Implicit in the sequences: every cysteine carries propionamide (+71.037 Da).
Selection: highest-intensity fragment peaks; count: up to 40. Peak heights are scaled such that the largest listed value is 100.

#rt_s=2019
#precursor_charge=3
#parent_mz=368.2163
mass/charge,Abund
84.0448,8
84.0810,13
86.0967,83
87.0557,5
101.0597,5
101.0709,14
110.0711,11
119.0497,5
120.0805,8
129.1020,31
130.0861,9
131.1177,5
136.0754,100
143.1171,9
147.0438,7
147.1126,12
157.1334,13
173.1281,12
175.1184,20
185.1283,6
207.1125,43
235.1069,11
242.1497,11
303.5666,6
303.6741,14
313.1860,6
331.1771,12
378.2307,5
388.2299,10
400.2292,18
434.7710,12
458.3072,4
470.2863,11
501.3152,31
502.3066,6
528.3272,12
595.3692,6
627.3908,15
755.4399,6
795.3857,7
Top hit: YALQVKPQR, probability 99%
Elemental formula: C50H83N15O13
Precursor error: -2.2 ppm
Explained intensity: 65%
Backbone bonds with an ion: 7 of 8
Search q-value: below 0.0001
Taxon: Bos taurus
Residues the ladder does not order: P7-Q8
Annotated peaks: immonium Y at 136.0754, immonium L/I at 86.0967, a(2) at 207.1125, y(1) at 175.1184, y(3) at 400.2292, y(5) at 627.3908, immonium Q at 101.0709, int(AL-28) at 157.1334, immonium K-17 at 84.0810, y(7)^2 at 434.7710, y(4) at 528.3272, b(2) at 235.1069, int(LQ) at 242.1497, y(8)^2 at 470.2863, immonium Q-17 at 84.0448, int(AL) at 185.1283, int(ALQ) at 313.1860, y(6)^2 at 378.2307

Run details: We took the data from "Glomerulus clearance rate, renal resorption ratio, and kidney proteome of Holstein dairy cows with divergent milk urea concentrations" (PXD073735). The sample material stems from Bos taurus. Recorded for this sample: strain: German Holstein; material: kidney cortex and medulla; medium: total mixed ration, 15% crude protein. Digestion protease: trypsin. MS used: Q Exactive HF.